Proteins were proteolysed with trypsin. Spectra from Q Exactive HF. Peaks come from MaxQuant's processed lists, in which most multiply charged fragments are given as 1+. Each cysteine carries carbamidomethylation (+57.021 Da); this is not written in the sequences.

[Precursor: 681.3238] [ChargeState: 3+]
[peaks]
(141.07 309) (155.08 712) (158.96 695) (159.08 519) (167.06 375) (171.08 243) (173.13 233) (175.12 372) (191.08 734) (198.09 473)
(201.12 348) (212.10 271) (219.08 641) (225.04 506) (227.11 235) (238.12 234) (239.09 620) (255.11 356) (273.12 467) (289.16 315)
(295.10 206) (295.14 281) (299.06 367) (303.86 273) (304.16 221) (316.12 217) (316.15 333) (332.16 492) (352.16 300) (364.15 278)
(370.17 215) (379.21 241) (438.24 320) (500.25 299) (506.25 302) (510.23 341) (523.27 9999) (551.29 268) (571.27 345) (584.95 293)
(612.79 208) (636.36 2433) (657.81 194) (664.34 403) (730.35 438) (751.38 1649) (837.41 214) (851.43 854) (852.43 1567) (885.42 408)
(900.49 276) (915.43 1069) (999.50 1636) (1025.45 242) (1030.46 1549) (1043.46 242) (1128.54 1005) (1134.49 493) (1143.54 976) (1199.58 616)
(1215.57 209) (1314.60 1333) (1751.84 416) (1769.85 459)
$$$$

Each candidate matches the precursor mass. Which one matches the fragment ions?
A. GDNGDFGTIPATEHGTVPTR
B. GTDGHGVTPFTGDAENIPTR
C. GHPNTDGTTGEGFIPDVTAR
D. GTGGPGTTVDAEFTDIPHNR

D, that is, GTGGPGTTVDAEFTDIPHNR. Matches among the b and y ions: 1 for A, 2 for B, 1 for C and 18 for D.

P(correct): 99%
Fragment ions: 175.12 -> y1; 289.16 -> y2; 523.27 -> y4; 636.36 -> y5; 751.38 -> y6; 852.43 -> y7; 999.50 -> y8; 500.25 -> y8²⁺; 1128.54 -> y9; 1199.58 -> y10; 1314.60 -> y11; 657.81 -> y11²⁺; 1769.85 -> y16; 885.42 -> y16²⁺; 159.08 -> b2; 273.12 -> b4; 370.17 -> b5; 1043.46 -> b12; 506.25 -> y4-NH3; 1751.84 -> y16-H2O; 141.07 -> b2-H2O; 198.09 -> b3-H2O; 255.11 -> b4-H2O; 352.16 -> b5-H2O; 510.23 -> b7-H2O; 1025.45 -> b12-H2O; 155.08 -> internal GP; 173.13 -> internal TV-CO; 201.12 -> internal TV; 212.10 -> internal GGP; 316.12 -> internal DAE; 316.15 -> internal TVD; 364.15 -> internal FTD; 571.27 -> internal PGTTVD